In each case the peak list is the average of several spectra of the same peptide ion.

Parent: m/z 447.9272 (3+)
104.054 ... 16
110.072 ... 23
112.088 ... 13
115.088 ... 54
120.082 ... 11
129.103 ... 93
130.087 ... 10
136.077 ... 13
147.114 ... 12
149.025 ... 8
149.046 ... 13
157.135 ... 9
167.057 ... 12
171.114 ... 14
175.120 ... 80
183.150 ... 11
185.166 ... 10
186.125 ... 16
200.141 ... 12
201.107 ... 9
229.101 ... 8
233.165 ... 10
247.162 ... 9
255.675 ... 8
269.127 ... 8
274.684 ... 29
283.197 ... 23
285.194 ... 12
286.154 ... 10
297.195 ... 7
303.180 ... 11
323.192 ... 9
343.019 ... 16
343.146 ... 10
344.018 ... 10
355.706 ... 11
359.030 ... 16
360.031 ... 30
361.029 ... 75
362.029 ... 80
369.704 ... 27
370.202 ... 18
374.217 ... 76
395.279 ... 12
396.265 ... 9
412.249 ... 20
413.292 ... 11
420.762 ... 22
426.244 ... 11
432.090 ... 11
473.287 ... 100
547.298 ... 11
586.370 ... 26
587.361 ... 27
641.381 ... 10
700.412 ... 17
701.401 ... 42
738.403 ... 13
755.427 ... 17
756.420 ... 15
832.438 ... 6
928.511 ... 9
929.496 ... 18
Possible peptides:
#1 KGKVPMN[Deamidated]IVAQR	very high
Modified residues: deamidation on N7 | Formula: C58H104N18O16S | Matched intensity: 45% | Bonds covered: 9 of 11 | Protein: Trigger factor (tig, P0A850) | Position in protein: 46-57 | Order taken from the database: K1-G2, K3-V4
Peaks accounted for: 175.120 = y1; 303.180 = y2; 374.217 = y3; 473.287 = y4; 586.370 = y5; 701.401 = y6; 832.438 = y7; 929.496 = y8; 186.125 = b2; 413.292 = b4; 255.675 = b5++; 641.381 = b6; 756.420 = b7; 286.154 = y2-NH3; 297.195 = b3-NH3; 395.279 = b4-H2O; 396.265 = b4-NH3; 247.162 = b5-NH3++; 738.403 = b7-H2O; 369.704 = b7-H2O++; 370.202 = b7-NH3++; 426.244 = b8-H2O++; 171.114 = int VA; 201.107 = int PM-CO; 229.101 = int PM; 285.194 = int GKV; 104.054 = imm. M; 112.088 = imm. R-NH3

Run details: Material from Escherichia coli was analysed. How were the ions fragmented? By HCD.